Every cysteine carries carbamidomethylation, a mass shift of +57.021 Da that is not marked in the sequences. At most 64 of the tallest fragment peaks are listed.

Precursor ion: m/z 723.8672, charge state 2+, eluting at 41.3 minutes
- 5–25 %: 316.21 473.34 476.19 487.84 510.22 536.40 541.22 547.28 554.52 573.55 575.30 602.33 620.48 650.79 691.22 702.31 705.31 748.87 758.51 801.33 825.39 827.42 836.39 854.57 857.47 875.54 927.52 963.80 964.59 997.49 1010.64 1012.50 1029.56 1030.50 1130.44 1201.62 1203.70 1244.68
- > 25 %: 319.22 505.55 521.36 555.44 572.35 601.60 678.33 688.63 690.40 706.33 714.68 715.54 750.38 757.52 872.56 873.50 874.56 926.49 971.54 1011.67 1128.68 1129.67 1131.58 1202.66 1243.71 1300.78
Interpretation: PFACVDHVGFAVK (prob. 0.99)
Formula: C67H99N17O17S; Error: +5.0 ppm; Bond coverage: 9 of 12; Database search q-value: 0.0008; Protein match: Methylmalonyl-CoA epimerase (H641_01898, U1FEA6); Taxon: Cutibacterium granulosum; Specificity: one end was not made by the enzyme; Residues the ladder does not order: P1-F2, G9-A11
Labelled peaks: y5 = 521.36, y6 = 620.48, y7 = 757.52, y8 = 872.56, y9 = 971.54, y10 = 1131.58, y11 = 1202.66, b3 = 316.21, b4 = 476.19, b5 = 575.30, b6 = 690.40, b7 = 827.42, b8 = 926.49, b11 = 1201.62, b12 = 1300.78, a5 = 547.28, prec-H2O++ = 714.68, y7 13C = 758.51, y8 13C = 873.50, b8 13C = 927.52, y11 13C = 1203.70

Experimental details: Species of origin: Cutibacterium granulosum DSM 20700. The enzyme used for digestion was trypsin. Fragmentation: CID; instrument: Orbitrap Fusion Lumos. Expect fragment mass errors of up to 0.5 m/z.